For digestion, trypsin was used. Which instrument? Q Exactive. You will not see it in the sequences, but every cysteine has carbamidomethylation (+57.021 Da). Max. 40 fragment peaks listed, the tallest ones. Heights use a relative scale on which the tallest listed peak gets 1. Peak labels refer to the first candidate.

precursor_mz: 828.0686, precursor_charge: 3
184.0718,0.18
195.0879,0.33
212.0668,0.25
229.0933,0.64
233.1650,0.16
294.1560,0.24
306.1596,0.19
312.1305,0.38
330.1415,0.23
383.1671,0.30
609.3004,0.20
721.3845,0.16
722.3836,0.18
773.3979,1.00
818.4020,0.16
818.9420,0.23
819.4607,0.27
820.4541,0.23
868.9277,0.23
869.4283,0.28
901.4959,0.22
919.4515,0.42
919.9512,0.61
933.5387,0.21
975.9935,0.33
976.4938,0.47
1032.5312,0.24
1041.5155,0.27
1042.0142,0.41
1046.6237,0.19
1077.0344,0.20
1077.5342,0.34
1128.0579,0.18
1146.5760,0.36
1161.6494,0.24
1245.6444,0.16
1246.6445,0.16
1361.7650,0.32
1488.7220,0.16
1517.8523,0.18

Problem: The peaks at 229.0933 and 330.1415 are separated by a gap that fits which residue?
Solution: The distance between the peaks is 101.0482, which fits the residue mass of threonine (T), 101.0477.

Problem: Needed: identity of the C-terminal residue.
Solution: R, arginine.

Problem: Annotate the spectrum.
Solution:
306.1596	y_2 +MR
773.3979	y_6
901.4959	y_7 +K
1032.5312	y_8 +M
1146.5760	y_9 +N
1245.6444	y_10 +V
1488.7220	y_12 +NE
818.4020	y_13++ +F
868.9277	y_14++ +T
919.4515	y_15++ +T
975.9935	y_16++ +L
1041.5155	y_17++ +M
1077.0344	y_18++ +A
229.0933	b_2 +NN
330.1415	b_3 +T
212.0668	b_2-NH3
312.1305	b_3-H2O
383.1671	b_4-H2O
869.4283	y_14++ iso1
919.9512	y_15++ iso1
976.4938	y_16++ iso1
1042.0142	y_17++ iso1
1077.5342	y_18++ iso1
1246.6445	y_10 iso1

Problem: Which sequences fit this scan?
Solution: NNTAMLTTFNEVNMKPIQEMR
Match confidence: firm, 99%
Apparently also in the isolation window: HGVSLDIIVTSTGLSR (2+, m/z 827.96): b_2 195.0879, b_3 294.1560, b_6 609.3004, y_7 721.3845, b_7 722.3836, y_8 820.4541, y_9 933.5387, y_10 1046.6237, y_11 1161.6494, y_13 1361.7650, y_15 1517.8523